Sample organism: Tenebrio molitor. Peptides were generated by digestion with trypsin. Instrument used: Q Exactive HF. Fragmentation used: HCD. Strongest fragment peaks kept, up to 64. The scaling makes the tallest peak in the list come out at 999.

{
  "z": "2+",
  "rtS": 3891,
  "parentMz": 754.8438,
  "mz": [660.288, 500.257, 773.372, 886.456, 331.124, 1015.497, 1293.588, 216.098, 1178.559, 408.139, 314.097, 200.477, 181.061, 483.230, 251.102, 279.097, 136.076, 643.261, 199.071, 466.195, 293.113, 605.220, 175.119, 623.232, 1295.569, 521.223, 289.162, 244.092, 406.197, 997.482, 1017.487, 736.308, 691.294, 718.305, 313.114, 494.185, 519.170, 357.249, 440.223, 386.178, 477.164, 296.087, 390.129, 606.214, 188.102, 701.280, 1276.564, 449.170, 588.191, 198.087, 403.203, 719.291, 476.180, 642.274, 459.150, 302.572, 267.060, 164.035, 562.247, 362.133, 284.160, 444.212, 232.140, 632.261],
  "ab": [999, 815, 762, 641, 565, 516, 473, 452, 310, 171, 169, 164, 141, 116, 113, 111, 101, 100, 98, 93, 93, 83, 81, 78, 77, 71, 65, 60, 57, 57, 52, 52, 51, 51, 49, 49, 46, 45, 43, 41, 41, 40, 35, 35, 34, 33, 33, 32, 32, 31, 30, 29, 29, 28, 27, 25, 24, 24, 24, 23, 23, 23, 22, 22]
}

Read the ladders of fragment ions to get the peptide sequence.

Precursor record: m/z 754.8438 | charge 2+ | neutral mass 1507.673 Da.

With water plus a proton (19.018) as the starting point, the y ladder from the C-terminus reads:
y1 175.119: +156.101 = R
y2 232.140: +57.021 = G
y3 289.162: +57.022 = G
y4 403.203: +114.041 = N
y5 500.257: +97.054 = P
y6 660.288: +160.031 = C(+57.02)
y7 773.372: +113.084 = L/I
y8 886.456: +113.084 = L/I
y9 1015.497: +129.041 = E
y10 1178.559: +163.062 = Y
y11 1293.588: +115.029 = D
What is left from the last y ion to MH+: 215.09 = a gap, perhaps N + T, or Q + S

b series, N-terminal residue first, counted from a proton (1.007):
b2 216.098: +215.091 = a gap, perhaps N + T, or Q + S
b3 331.124: +115.026 = D
b4 494.185: +163.061 = Y
b5 623.232: +129.047 = E
b6 736.308: +113.076 = L/I

From these steps alone: [215.091]DYELLC[+57.0215]PNGGR. I and L are not distinguished.

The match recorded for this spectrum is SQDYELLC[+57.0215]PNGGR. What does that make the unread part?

SQ weighs 215.091, for the gap of 215.091.
Total: 1507.673 Da calculated, 1507.673 Da from the precursor.

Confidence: almost certain, 99%
Fragment matches:
175.119: y1
232.140: y2
289.162: y3
403.203: y4
500.257: y5
660.288: y6
773.372: y7
886.456: y8
1015.497: y9
1178.559: y10
1293.588: y11
216.098: b2
331.124: b3
494.185: b4
623.232: b5
736.308: b6
386.178: y4-NH3
483.230: y5-NH3
643.261: y6-NH3
997.482: y9-H2O
1276.564: y11-NH3
198.087: b2-H2O
199.071: b2-NH3
313.114: b3-H2O
314.097: b3-NH3
476.180: b4-H2O
477.164: b4-NH3
605.220: b5-H2O
718.305: b6-H2O
719.291: b6-NH3
188.102: a2
466.195: a4
244.092: int QD
251.102: int DY-CO
279.097: int DY
293.113: int YE
390.129: int DYE-H2O
406.197: int YEL
408.139: int DYE
521.223: int DYEL
136.076: imm(Y)